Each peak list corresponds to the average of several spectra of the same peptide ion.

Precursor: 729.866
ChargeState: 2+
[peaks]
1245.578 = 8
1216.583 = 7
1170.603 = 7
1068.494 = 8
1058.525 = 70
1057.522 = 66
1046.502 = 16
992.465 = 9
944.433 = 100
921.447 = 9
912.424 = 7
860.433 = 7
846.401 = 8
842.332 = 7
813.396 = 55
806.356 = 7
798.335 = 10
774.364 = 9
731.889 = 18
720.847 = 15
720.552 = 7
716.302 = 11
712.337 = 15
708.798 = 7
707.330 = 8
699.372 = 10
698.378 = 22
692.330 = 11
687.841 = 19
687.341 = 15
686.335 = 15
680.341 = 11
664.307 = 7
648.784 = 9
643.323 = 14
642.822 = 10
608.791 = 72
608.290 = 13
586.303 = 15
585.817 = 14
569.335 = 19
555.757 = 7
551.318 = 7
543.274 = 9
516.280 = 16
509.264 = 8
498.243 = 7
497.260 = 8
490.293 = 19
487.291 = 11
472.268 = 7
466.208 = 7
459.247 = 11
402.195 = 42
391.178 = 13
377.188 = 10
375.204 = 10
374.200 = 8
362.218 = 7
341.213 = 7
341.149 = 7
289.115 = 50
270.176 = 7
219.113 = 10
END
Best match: SSNILMDEHLTAK
P(correct): 99%
Theoretical neutral mass: 1457.7184 Da; Intensity explained: 52%; Stretches of unproven order: H9-K13
Marked peaks:
569.335: y5
698.378: y6
813.396: y7
944.433: y8
1057.522: y9
1170.603: y10
585.817: y10^2
642.822: y11^2
686.335: y12^2
289.115: b3
402.195: b4
551.318: y5-H2O
497.260: b5-H2O
498.243: b5-NH3
374.200: a4
720.847: parent-H2O^2
341.213: internal-NIL
643.323: y11^2 M+1
699.372: y6 M+1
1058.525: y9 M+1

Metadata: The sample analysed here came from Zea mays. Fragmentation = CID.